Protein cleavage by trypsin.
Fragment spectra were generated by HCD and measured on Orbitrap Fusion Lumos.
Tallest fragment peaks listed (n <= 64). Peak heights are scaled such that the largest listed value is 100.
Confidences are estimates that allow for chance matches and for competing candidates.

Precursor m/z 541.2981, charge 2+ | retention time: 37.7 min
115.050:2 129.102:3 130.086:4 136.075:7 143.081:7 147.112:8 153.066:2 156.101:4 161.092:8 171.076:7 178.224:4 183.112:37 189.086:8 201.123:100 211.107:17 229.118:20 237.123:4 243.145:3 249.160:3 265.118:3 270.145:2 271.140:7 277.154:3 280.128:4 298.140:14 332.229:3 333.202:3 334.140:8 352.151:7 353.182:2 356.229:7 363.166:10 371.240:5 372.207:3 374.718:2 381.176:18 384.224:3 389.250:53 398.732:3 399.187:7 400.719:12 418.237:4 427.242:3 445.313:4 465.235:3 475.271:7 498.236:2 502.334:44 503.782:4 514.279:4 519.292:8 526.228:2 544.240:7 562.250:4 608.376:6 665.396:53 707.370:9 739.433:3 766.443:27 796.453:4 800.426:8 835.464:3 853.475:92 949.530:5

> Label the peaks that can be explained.
129.10: y1-H2O | 130.09: y1-NH3 | 136.08: Imm-Y | 147.11: y1 | 161.09: ST-CO internal | 171.08: ST-H2O internal | 189.09: ST internal | 201.12: a2 | 211.11: b2-H2O | 229.12: b2 | 237.12: TY-CO internal | 249.16: YI-CO internal | 265.12: TY internal | 277.15: YI internal | 298.14: b3-H2O | 333.20: y4++ | 334.14: STY-H2O internal | 352.15: STY internal | 356.23: IK[GG] internal | 371.24: y2-H2O | 374.72: y5-H2O++ | 389.25: y2 | 399.19: b4-H2O | 418.24: y6-H2O++ | 427.24: y6++ | 465.24: STYI internal | 502.33: y3 | 519.29: YIK[GG] internal | 562.25: b5-H2O | 665.40: y4 | 766.44: y5 | 835.46: y6-H2O | 853.48: y6

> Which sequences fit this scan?
EVSTYIK[GG]K
Estimated confidence: 0.99

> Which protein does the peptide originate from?
Elongation factor 1-alpha 1 (EEF1A1, P68104), residues 173 to 180 (shared; other genes: 1).

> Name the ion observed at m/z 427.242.
m/z 427.242 is identified as y6++, representing the last 6 residues (STYIKK), charge 2+.

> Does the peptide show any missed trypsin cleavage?
Zero.

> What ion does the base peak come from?
The identity of the m/z 201.123 peak is a2: the first 2 residues (EV), charge 1+, minus CO.